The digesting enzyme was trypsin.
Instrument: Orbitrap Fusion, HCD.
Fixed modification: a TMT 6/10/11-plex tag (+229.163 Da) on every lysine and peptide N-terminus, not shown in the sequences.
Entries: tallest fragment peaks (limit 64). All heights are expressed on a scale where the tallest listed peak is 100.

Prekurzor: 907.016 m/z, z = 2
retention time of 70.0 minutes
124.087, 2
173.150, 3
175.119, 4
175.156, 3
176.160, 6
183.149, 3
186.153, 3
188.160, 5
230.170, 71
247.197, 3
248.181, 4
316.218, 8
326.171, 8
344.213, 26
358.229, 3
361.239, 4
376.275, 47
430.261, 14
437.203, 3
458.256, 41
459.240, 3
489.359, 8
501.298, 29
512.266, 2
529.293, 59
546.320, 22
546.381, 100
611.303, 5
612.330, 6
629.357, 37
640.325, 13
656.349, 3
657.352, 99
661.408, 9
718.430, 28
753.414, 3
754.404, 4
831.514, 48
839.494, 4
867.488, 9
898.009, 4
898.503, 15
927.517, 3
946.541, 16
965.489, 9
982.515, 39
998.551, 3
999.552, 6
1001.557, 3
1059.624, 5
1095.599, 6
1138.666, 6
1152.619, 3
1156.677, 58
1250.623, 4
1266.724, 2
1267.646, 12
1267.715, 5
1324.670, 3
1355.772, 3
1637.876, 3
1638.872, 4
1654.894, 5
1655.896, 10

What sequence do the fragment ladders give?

The precursor m/z of 907.016 at charge 2+ translates to a neutral mass of 1812.017 Da.

In the y series, reading runs from the C-terminus and begins at water plus a proton (19.018):
y1 376.275: +357.257 = K(+229.16)
y2 489.359: +113.084 = L/I
y3 546.381: +57.022 = G
y4 661.408: +115.027 = D
y5 718.430: +57.022 = G
y6 831.514: +113.084 = L/I
y7 946.541: +115.027 = D
y8 1059.624: +113.083 = L/I
y9 1156.677: +97.053 = P
y11 1355.772: +199.095 = possibly A + Q
Between the last y ion and the whole peptide (MH+): 457.25 = possibly M + P, or N + N, after taking off the terminal +229.16

From the N-terminus, the b series, with one proton (1.007) as its origin:
b1 344.213: +343.206 = N with the terminal +229.16
b2 458.256: +114.043 = N
b3 529.293: +71.037 = A
b4 657.352: +128.059 = Q
b5 754.404: +97.052 = P
b6 867.488: +113.084 = L/I
b7 982.515: +115.027 = D
b8 1095.599: +113.084 = L/I
b9 1152.619: +57.020 = G
b10 1267.646: +115.027 = D
b11 1324.670: +57.024 = G
Last b ion to MH+ minus water: 470.34 = possibly K(+229.16) + L/I

Peptide match NNAQPLDLGDGLK; calc. mass 1812.015 Da. The masses do not tell L from I, so that choice is not read from the ladders.

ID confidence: 0.99
Identified fragments:
y1 376.28
y2 489.36
y3 546.38
y4 661.41
y5 718.43
y6 831.51
y7 946.54
y8 1059.62
y9 1156.68
y11 1355.77
b1 344.21
b2 458.26
b3 529.29
b4 657.35
b5 754.40
b6 867.49
b7 982.52
b8 1095.60
b9 1152.62
b10 1267.65
b11 1324.67
y9-H2O 1138.67
y10-H2O 1266.72
y10-NH3 1267.72
b3-NH3 512.27
b4-NH3 640.33
b7-NH3 965.49
b10-NH3 1250.62
a1 316.22
a2 430.26
a3 501.30
a4 629.36
a6 839.49
parent-H2O 2+ 898.01
parent-NH3 2+ 898.50
internal PLD 326.17
internal PLDLGD 611.30
tag ion 230.17